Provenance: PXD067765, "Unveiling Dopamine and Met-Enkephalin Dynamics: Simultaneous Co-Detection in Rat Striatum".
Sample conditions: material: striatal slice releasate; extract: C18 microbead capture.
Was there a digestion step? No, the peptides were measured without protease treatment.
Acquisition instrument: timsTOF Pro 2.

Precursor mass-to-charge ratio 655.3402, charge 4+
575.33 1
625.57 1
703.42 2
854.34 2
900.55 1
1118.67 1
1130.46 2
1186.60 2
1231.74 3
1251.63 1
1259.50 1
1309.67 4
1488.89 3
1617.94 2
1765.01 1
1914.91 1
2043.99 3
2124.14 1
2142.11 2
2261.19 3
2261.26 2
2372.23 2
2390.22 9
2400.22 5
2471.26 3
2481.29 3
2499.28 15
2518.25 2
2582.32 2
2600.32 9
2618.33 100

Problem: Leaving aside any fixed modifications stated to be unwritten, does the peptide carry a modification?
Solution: No, none.

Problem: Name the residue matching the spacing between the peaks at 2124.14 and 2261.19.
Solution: The residue matching the gap of 137.05 is histidine (H), residue mass 137.06.

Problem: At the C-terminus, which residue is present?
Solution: T = threonine.

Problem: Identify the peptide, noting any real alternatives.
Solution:
#1 VEEHEETFEEKLVSTKKVEKVT (almost certain, 99%)

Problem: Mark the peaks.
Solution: {"y5": 575.33, "y6": 703.42, "b7": 854.34, "y10": 1118.67, "b9": 1130.46, "y20-H2O++": 1186.60, "y11": 1231.74, "y21-NH3++": 1251.63, "b10": 1259.50, "precursor++": 1309.67, "y13": 1488.89, "y14": 1617.94, "y15": 1765.01, "b17": 2043.99, "y18": 2124.14, "y19": 2261.19, "y20-H2O": 2372.23, "y20": 2390.22, "b20": 2400.22, "a21": 2471.26, "b21-H2O": 2481.29, "b21": 2499.28, "precursor": 2618.33}